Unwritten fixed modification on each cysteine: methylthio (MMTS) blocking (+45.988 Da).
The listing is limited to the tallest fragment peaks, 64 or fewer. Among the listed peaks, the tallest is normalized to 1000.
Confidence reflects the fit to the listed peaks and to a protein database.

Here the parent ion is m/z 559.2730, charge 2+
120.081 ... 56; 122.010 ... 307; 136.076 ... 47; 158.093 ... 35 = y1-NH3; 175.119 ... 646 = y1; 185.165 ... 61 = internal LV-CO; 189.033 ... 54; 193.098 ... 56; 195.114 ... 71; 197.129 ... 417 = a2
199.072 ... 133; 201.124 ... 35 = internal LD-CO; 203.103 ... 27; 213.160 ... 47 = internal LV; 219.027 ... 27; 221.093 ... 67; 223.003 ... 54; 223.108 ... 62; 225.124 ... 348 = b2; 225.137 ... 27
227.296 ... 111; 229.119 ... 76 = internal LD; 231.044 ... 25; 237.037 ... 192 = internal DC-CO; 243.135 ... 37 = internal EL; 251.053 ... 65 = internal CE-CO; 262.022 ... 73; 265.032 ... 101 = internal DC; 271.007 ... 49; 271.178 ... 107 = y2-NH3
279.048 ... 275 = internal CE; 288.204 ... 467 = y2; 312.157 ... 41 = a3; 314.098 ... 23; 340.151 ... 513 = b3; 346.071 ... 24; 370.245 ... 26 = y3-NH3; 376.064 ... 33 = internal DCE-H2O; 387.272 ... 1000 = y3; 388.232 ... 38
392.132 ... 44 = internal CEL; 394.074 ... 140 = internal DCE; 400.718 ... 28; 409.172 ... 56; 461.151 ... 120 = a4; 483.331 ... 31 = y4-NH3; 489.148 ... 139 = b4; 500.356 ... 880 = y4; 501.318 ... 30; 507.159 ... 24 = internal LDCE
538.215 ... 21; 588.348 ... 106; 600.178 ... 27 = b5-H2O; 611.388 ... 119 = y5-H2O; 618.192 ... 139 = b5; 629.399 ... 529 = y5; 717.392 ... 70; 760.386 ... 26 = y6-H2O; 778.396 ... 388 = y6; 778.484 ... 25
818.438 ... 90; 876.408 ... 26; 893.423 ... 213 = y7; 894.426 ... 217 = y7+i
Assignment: [-17.0265]-QLDCELVIR (prob. 50%); or [-17.0265]-QLDCEIVIR (prob. 50%)
I/L variants: identical fragment masses.

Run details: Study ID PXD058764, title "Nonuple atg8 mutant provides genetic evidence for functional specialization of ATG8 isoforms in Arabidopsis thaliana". Species of origin: Arabidopsis thaliana. Recorded for this sample: strain: Col-0; material: seedlings, 7-day-old; extract: streptavidin pull-down of biotinylated proteins, on-bead trypsin digest. Protease used: trypsin. The measurements used Orbitrap Exploris 480 as the mass spectrometer and HCD for fragmentation.